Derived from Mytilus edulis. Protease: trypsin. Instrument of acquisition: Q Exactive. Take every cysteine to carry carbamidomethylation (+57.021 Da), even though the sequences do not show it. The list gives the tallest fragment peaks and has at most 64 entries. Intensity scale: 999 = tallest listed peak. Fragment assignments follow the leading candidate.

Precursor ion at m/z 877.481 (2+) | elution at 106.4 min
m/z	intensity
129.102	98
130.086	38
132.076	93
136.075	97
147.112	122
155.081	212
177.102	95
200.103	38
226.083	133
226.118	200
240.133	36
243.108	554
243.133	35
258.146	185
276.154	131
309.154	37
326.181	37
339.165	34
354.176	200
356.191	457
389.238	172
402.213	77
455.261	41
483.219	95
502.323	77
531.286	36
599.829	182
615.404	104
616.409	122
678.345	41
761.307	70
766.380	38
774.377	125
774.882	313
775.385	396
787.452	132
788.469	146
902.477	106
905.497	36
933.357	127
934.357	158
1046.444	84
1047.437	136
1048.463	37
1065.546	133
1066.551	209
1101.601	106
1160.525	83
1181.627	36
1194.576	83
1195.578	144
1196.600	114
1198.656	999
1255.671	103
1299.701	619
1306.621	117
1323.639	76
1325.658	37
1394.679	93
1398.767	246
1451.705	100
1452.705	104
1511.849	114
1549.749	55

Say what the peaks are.
531.29 = y5; 678.35 = y6; 1101.60 = y10; 1198.66 = y11; 599.83 = y11 2+; 1299.70 = y12; 1398.77 = y13; 1511.85 = y14; 243.11 = b2; 356.19 = b3; 455.26 = b4; 1181.63 = y11-NH3; 226.08 = b2-NH3; 339.17 = b3-NH3

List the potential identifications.
NQLVTPPVQVFGIEGR, probability 99%
Probably mixed in: GFPGAQEYDGDLLLEK [z=2] - 147.11 = y1; 276.15 = y2; 389.24 = y3; 502.32 = y4; 615.40 = y5; 787.45 = y7; 902.48 = y8; 1065.55 = y9